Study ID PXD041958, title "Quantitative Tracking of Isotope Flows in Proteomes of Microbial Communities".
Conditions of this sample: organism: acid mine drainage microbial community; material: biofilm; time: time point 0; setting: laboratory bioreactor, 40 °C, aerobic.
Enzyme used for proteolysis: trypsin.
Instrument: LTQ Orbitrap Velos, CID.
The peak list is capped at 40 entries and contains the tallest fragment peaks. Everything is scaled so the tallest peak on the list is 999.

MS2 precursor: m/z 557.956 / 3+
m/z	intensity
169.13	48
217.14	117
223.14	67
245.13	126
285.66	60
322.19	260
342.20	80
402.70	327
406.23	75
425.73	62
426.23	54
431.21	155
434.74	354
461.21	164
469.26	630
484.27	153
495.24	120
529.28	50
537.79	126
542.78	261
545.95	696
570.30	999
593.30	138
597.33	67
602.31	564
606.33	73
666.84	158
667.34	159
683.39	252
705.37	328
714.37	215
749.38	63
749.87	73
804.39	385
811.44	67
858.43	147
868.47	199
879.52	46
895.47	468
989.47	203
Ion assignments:
| m/z | ion |
|---|---|
| 322.19 | y2+ +FR |
| 469.26 | y3+ +F |
| 570.30 | y4+ +T |
| 285.66 | y4++ |
| 683.39 | y5+ +L |
| 342.20 | y5++ |
| 811.44 | y6+ +Q |
| 406.23 | y6++ |
| 868.47 | y7+ +G |
| 434.74 | y7++ |
| 484.27 | y8++ +V |
| 606.33 | y10++ +PF |
| 714.37 | y12++ +TD |
| 245.13 | b2+ +IM |
| 461.21 | b4+ +TD |
| 804.39 | b7+ +PFV |
| 989.47 | b9+ +GQ |
| 425.73 | y7-H2O++ |
| 426.23 | y7-NH3++ |
| 597.33 | y10-H2O++ |
| 705.37 | y12-H2O++ |
| 217.14 | a2+ |
| 529.28 | int PFVGQ |
Proposed peptide: IMTDPFVGQLTFFR (confidence 99%)
Calculated monoisotopic mass: 1670.8490 Da
Share of listed intensity explained: 58%
Precursor neutral mass: 1670.846 Da
Order taken from the database: I1-M2, T3-D4, P5-F6, F13-R14